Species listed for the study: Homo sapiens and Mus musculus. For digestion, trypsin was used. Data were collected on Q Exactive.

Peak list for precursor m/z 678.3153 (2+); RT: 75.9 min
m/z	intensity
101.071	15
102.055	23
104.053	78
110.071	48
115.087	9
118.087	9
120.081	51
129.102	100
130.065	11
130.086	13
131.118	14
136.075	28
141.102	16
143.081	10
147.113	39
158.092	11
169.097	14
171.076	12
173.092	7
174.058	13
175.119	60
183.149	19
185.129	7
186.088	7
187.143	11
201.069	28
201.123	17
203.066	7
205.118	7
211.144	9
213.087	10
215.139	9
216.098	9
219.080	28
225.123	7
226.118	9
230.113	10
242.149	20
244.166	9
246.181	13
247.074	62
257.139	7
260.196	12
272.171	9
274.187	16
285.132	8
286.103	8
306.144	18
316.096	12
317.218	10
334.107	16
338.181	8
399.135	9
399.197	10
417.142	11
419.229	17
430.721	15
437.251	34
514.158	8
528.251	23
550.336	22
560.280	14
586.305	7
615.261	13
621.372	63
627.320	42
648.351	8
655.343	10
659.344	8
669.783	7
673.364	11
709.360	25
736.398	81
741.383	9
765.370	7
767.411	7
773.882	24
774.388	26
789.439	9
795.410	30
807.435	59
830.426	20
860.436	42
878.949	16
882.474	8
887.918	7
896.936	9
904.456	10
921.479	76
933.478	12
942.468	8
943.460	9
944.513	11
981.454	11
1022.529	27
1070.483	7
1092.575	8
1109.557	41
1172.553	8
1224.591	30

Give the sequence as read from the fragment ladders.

The 2+ precursor ion, m/z 678.3153, has neutral mass 1354.616 Da.

Here is the y series, read from the C-terminus and starting from water plus a proton (19.018):
y1 175.119: +156.101 = R
y2 274.187: +99.068 = V
y3 437.251: +163.064 = Y
y4 550.336: +113.085 = L/I
y5 621.372: +71.036 = A
y6 736.398: +115.026 = D
y7 807.435: +71.037 = A
y8 921.479: +114.044 = N
y9 1022.529: +101.050 = T
y10 1109.557: +87.028 = S
y11 1224.591: +115.034 = D
From the last y ion to the intact peptide (MH+): 131.03 = M

From the N-terminus, the b series, with one proton (1.007) as its origin:
b2 247.074: +246.067 = a gap, perhaps D + M
b3 334.107: +87.033 = S

The match is MDSTNADALYVR (calculated mass 1354.619 Da). The mass differences alone cannot distinguish L from I.

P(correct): 99%
Ions assigned: 104.053 [immonium M], 136.075 [immonium Y], 158.092 [y1-NH3+], 175.119 [y1+], 219.080 [a2+], 247.074 [b2+], 274.187 [y2+], 316.096 [b3-H2O+], 334.107 [b3+], 417.142 [b4-H2O+], 437.251 [y3+], 550.336 [y4+], 621.372 [y5+], 736.398 [y6+], 807.435 [y7+], 904.456 [y8-NH3+], 921.479 [y8+], 1022.529 [y9+], 1109.557 [y10+], 1224.591 [y11+]
Probable second peptide in the scan: NRQEVPAFTEPDTTAEVK/3 at m/z 678.00, with 147.113 [y1+], 246.181 [y2+], 528.251 [b4+], 627.320 [b5+], 795.410 [b7+], 860.436 [y8+]